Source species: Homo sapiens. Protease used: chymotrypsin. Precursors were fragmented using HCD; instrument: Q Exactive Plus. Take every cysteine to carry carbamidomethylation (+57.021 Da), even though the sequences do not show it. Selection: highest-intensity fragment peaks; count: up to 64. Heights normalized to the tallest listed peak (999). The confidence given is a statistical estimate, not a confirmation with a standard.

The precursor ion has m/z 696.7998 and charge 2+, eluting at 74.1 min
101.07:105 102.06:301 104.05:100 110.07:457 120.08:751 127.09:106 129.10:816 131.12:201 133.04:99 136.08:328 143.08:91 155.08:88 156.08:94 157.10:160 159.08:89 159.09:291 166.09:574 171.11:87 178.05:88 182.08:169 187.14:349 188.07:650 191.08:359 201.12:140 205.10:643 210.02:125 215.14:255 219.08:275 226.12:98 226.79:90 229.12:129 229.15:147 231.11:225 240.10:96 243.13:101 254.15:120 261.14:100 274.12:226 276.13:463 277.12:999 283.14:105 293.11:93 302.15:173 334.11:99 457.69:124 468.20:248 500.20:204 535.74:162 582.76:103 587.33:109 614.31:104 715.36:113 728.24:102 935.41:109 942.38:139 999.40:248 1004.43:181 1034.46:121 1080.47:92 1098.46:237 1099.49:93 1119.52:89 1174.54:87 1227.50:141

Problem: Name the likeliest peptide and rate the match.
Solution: M(ox)ADCPHTIGVEF
Probability: 0.99
Close rivals: none close

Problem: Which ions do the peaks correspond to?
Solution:
mz,ion
102.06,immonium E
104.05,immonium M
110.07,immonium H
120.08,immonium F
133.04,immonium C(cam)
155.08,b2-CH4SO
166.09,y1
191.08,a2
219.08,b2
277.12,y2-H2O
334.11,b3
500.20,b9++
728.24,b6
935.41,b9-CH4SO
942.38,b8
999.40,b9
1080.47,b10-H2O
1098.46,b10
1227.50,b11

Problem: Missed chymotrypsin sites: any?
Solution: Zero.

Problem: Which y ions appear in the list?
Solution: y1.